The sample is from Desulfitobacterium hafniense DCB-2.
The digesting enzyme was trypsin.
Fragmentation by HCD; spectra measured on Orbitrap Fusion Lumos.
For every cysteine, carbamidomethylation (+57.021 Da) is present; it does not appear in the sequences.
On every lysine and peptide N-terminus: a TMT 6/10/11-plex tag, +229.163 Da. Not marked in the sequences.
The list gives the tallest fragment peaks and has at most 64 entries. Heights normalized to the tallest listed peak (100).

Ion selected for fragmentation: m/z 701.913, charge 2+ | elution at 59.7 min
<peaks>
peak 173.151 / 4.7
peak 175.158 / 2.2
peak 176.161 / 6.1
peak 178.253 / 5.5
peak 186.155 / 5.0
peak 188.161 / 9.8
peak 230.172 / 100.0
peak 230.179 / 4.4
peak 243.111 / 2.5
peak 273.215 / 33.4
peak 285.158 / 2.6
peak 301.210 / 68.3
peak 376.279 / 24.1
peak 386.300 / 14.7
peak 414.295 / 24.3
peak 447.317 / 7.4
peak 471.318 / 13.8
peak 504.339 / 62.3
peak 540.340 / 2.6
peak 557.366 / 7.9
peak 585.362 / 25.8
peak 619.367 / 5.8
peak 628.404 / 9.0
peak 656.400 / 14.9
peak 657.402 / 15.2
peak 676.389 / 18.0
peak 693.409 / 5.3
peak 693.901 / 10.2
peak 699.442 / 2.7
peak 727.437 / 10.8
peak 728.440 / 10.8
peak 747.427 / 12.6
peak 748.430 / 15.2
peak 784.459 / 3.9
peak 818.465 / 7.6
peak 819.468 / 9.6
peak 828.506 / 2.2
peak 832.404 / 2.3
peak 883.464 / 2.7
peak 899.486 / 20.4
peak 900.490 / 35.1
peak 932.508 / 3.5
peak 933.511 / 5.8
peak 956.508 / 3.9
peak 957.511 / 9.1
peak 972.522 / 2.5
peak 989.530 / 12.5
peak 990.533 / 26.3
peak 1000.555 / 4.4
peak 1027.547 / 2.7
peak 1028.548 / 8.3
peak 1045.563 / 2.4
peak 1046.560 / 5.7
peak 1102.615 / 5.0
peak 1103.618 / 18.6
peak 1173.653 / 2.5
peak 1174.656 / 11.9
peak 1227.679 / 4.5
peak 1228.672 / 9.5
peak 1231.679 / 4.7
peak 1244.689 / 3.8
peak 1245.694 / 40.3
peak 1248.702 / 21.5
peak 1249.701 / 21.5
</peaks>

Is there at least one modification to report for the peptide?
No, there is none to report.

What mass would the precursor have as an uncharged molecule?
1401.811 Da, the result of (m/z minus 1.00728) times 2.

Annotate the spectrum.
y1: 376.28
y2: 447.32
y3: 504.34
y4: 619.37
y5: 676.39
y6: 747.43
y7: 818.47
y8: 932.51
y9: 989.53
y10: 1102.62
b1: 301.21
b2: 414.30
b3: 471.32
b4: 585.36
b5: 656.40
b6: 727.44
b7: 784.46
b8: 899.49
b9: 956.51
b10: 1027.55
a1: 273.22
a2: 386.30
a4: 557.37
a5: 628.40
a6: 699.44
int GNA: 243.11
int IGN: 285.16
tag ion: 230.17

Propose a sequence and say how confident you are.
1. AIGNAAGDGAK, 0.99

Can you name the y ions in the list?
y1, y2, y3, y4, y5, y6, y7, y8, y9 and y10.

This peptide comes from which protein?
Ferredoxin (Dhaf_3310, B8G2H8), residues 556 to 566.